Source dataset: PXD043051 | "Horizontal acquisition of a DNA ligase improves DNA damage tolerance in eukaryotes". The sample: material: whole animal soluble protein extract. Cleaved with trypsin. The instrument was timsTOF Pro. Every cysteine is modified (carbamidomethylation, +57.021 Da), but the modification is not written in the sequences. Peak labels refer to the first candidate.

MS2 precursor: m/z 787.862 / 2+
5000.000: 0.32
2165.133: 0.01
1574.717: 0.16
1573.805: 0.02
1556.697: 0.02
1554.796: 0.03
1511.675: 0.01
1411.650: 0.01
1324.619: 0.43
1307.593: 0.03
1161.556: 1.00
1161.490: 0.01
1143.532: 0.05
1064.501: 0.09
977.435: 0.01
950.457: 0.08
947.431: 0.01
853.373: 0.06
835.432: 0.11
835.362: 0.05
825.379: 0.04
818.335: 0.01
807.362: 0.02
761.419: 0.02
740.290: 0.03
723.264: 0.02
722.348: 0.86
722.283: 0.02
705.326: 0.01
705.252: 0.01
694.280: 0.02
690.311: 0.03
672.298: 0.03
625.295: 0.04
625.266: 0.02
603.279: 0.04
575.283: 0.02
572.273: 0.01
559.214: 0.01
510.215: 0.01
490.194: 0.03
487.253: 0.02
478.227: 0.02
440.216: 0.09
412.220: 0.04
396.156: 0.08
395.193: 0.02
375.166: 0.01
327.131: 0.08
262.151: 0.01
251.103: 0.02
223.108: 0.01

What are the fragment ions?
- 223.108: a2
- 251.103: b2
- 262.151: y2
- 327.131: PND internal
- 375.166: YPN internal
- 396.156: b3-H2O
- 440.216: PNDI internal
- 478.227: y4
- 490.194: YPND internal
- 572.273: y10-H2O²⁺
- 625.266: b5
- 625.295: y5
- 705.326: y6-NH3
- 722.283: b6-H2O
- 722.348: y6
- 723.264: b6-NH3
- 740.290: b6
- 825.379: a7
- 835.362: b7-H2O
- 835.432: y7
- 853.373: b7
- 950.457: y8
- 1064.501: y9
- 1161.556: y10
- 1307.593: y11-NH3
- 1324.619: y11
- 1411.650: y12
- 1574.717: p

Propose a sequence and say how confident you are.
* YSYPNDIPFSESR [99%]

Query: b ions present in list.
b2, b5, b6 and b7.

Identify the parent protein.
Uncharacterized protein (EDS130_LOCUS3337, A0A813QQ19, Adineta ricciae), residues 445 to 457 (shared; other genes: 13).

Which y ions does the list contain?
y2, y4, y5, y6, y7, y8, y9, y10, y11 and y12.

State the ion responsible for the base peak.
The peak at m/z 1161.556 comes from y10, that is, the last 10 residues (PNDIPFSESR), charge 1+.